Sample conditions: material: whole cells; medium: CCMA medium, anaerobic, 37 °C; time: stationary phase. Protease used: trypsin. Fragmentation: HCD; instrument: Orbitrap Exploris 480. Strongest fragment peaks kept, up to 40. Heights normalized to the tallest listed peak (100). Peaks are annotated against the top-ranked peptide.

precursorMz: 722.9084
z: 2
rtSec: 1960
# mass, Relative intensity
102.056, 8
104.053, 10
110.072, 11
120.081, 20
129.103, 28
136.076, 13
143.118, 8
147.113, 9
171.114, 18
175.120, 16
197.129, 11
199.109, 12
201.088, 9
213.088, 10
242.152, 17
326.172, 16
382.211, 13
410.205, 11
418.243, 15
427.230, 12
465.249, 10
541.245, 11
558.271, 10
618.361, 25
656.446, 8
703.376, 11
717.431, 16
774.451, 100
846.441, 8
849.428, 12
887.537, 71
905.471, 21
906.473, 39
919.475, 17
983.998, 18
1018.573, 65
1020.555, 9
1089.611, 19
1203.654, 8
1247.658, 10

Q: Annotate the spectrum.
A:
175.120 → y1 +R
418.243 → y4 +ATA
618.361 → y6 +SL
717.431 → y7 +V
774.451 → y8 +G
887.537 → y9 +L
1018.573 → y10 +M
1089.611 → y11 +A
1203.654 → y12 +N
171.114 → b2 +LG
242.152 → b3 +A
427.230 → b5 +NA
558.271 → b6 +M
410.205 → b5-NH3
541.245 → b6-NH3
143.118 → a2
104.053 → Imm-M

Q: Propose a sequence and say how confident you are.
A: {"LGANAMLGVSLATAR": "confident"}